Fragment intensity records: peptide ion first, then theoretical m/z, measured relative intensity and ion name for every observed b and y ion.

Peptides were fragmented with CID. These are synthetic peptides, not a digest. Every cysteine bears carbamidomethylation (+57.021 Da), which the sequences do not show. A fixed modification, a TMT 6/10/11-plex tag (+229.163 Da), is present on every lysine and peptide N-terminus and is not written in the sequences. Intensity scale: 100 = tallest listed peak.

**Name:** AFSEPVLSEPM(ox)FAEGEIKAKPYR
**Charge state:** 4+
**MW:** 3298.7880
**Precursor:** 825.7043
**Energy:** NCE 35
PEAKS
435.24 <3> y(3)
445.30 <2> y(7) 3+
448.28 <2> b(2)
507.32 <5> y(9) 3+
535.31 <2> b(3)
574.01 <2> y(11) 3+
610.90 <1> y(6) 2+
623.03 <2> y(12) 3+
664.35 <32> b(4)
667.44 <3> y(7) 2+
704.40 <100> y(14) 3+
731.96 <1> y(8) 2+
747.41 <7> y(15) 3+
760.47 <11> y(9) 2+
761.40 <6> b(5)
776.42 <14> y(16) 3+
792.49 <5> y(4)
814.12 <10> y(17) 3+
860.47 <41> b(6)
863.53 <2> y(5)
879.49 <6> y(19) 3+
922.50 <2> y(20) 3+
934.05 <5> y(12) 2+
951.51 <1> y(21) 3+
955.86 <6> b(20) 3+
973.56 <13> b(7)
1007.56 <5> y(13) 2+
1042.57 <6> b(22) 3+
1056.09 <91> y(14) 2+
1060.59 <4> b(8)
1120.61 <6> y(15) 2+
1164.13 <23> y(16) 2+
1189.63 <22> b(9)
1220.79 <4> y(6)

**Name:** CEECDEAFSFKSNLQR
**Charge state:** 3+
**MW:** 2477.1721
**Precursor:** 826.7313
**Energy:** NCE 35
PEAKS
303.18 <1> y(2)
390.20 <7> b(1)
416.26 <2> y(3)
487.80 <2> y(6) 2+
519.24 <10> b(2)
530.30 <3> y(4)
561.34 <5> y(7) 2+
604.85 <11> y(8) 2+
617.34 <9> y(5)
648.29 <14> b(3)
678.39 <10> y(9) 2+
713.90 <39> y(10) 2+
778.43 <100> y(11) 2+
808.32 <11> b(4)
835.94 <2> y(12) 2+
915.95 <19> y(13) 2+
923.34 <59> b(5)
931.43 <20> b(11) 2+
974.59 <9> y(6)
980.48 <18> y(14) 2+
1031.97 <22> b(13) 2+
1045.00 <13> y(15) 2+
1052.39 <20> b(6)
1088.51 <13> b(14) 2+
1121.66 <4> y(7)
1123.42 <17> b(7)
1152.54 <28> b(15) 2+
1208.69 <7> y(8)
1270.49 <7> b(8)
1355.76 <3> y(9)
1357.52 <3> b(9)
1426.80 <2> y(10)
1555.84 <1> y(11)

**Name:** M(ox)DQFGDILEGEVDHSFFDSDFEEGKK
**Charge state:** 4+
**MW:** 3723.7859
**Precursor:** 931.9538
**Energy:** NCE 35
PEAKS
376.28 <3> y(1)
395.78 <4> y(3) 2+
460.30 <4> y(4) 2+
492.23 <2> b(2)
524.82 <3> y(5) 2+
598.36 <18> y(6) 2+
620.29 <2> b(3)
677.68 <11> y(13) 3+
699.39 <15> y(8) 2+
716.02 <4> y(14) 3+
749.04 <4> y(15) 3+
756.90 <5> y(9) 2+
767.36 <1> b(4)
790.56 <2> y(3)
792.06 <2> y(16) 3+
811.07 <12> y(17) 3+
824.38 <1> b(5)
830.44 <10> y(10) 2+
854.08 <3> y(18) 3+
891.77 <3> y(19) 3+
903.97 <15> y(11) 2+
916.42 <100> b(14) 2+
919.60 <1> y(4)
939.41 <6> b(6)
947.49 <20> y(12) 2+
959.94 <3> b(15) 2+
986.82 <1> y(22) 3+
1016.01 <12> y(13) 2+
1033.47 <2> b(16) 2+
1035.84 <2> y(23) 3+
1048.64 <1> y(5)
1052.49 <5> b(7)
1073.53 <8> y(14) 2+
1078.53 <3> y(24) 3+
1107.01 <2> b(17) 2+
1117.18 <3> b(25) 3+
1123.06 <6> y(15) 2+
1164.52 <6> b(18) 2+
1165.58 <5> b(8)
1187.58 <1> y(16) 2+
1195.71 <2> y(6)
1216.09 <5> y(17) 2+
1265.55 <5> b(20) 2+
1280.62 <4> y(18) 2+
1294.62 <3> b(9)
1310.74 <1> y(7)
1337.16 <2> y(19) 2+
1397.77 <2> y(8)
1480.68 <2> b(11)
1579.75 <1> b(12)
1694.78 <2> b(13)

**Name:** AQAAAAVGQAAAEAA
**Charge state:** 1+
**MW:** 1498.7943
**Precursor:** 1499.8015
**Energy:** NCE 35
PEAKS
429.27 <5> b(2)
500.30 <17> b(3)
571.34 <30> b(4)
642.38 <49> b(5)
713.41 <65> b(6)
812.48 <93> b(7)
869.50 <21> b(8)
997.56 <50> b(9)
1068.60 <62> b(10)
1139.64 <69> b(11)
1210.67 <56> b(12)
1339.72 <100> b(13)
1410.75 <79> b(14)

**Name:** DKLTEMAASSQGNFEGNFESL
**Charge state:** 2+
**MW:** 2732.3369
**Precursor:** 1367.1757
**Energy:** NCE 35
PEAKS
666.31 <2> y(6)
702.46 <15> b(2)
746.91 <4> b(10) 2+
795.35 <5> y(7)
810.94 <12> b(11) 2+
815.54 <20> b(3)
839.45 <7> b(12) 2+
896.47 <26> b(13) 2+
916.59 <14> b(4)
942.42 <7> y(8)
970.00 <37> b(14) 2+
1034.52 <61> b(15) 2+
1045.63 <59> b(5)
1056.46 <2> y(9)
1063.04 <15> b(16) 2+
1113.48 <8> y(10)
1120.06 <53> b(17) 2+
1176.67 <69> b(6)
1193.59 <37> b(18) 2+
1195.08 <3> y(20) 2+
1241.54 <8> y(11)
1247.71 <90> b(7)
1258.11 <63> b(19) 2+
1301.63 <22> b(20) 2+
1318.74 <100> b(8)
1328.58 <8> y(12)
1405.78 <40> b(9)
1415.61 <8> y(13)
1486.64 <6> y(14)
1492.81 <16> b(10)
1557.68 <4> y(15)
1620.87 <45> b(11)
1677.89 <16> b(12)
1688.72 <4> y(16)
1791.93 <28> b(13)
1817.76 <1> y(17)
1918.81 <2> y(18)
1939.00 <17> b(14)

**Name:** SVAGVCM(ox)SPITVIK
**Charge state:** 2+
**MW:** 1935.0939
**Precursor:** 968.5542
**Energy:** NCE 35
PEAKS
376.28 <60> y(1)
416.27 <40> b(2)
487.31 <40> b(3)
489.36 <60> y(2)
544.33 <60> b(4)
588.43 <20> y(3)
643.40 <100> b(5)
689.48 <40> y(4)
803.43 <40> b(6)
899.61 <80> y(6)
950.46 <20> b(7)
986.64 <40> y(7)
1037.50 <40> b(8)
1247.63 <20> b(10)
1293.71 <60> y(9)
1447.75 <20> b(12)
1449.80 <40> y(11)
1520.84 <20> y(12)
1560.83 <40> b(13)

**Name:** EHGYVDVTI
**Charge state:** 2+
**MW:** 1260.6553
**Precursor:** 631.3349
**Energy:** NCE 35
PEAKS
233.15 <7> y(2)
332.22 <1> y(3)
359.21 <4> b(1)
408.22 <7> b(5) 2+
447.24 <2> y(4)
465.73 <100> b(6) 2+
496.27 <3> b(2)
515.26 <75> b(7) 2+
546.31 <1> y(5)
553.29 <3> b(3)
565.79 <53> b(8) 2+
716.36 <5> b(4)
815.42 <10> b(5)
930.45 <8> b(6)
1029.52 <18> b(7)

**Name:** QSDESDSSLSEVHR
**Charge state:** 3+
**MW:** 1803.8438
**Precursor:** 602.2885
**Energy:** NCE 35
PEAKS
175.12 <7> y(1)
312.18 <11> y(2)
314.16 <14> y(5) 2+
358.23 <7> b(1)
370.71 <18> y(6) 2+
411.25 <25> y(3)
414.22 <11> y(7) 2+
445.26 <11> b(2)
457.74 <29> y(8) 2+
515.25 <39> y(9) 2+
540.29 <36> y(4)
558.77 <21> y(10) 2+
560.29 <39> b(3)
623.29 <7> y(11) 2+
627.32 <100> y(5)
689.33 <36> b(4)
724.32 <7> y(13) 2+
740.40 <32> y(6)
776.36 <14> b(5)
815.87 <18> b(13) 2+
827.44 <21> y(7)
891.39 <25> b(6)
914.47 <11> y(8)
978.42 <7> b(7)
1029.50 <4> y(9)
1065.45 <14> b(8)
1178.54 <4> b(9)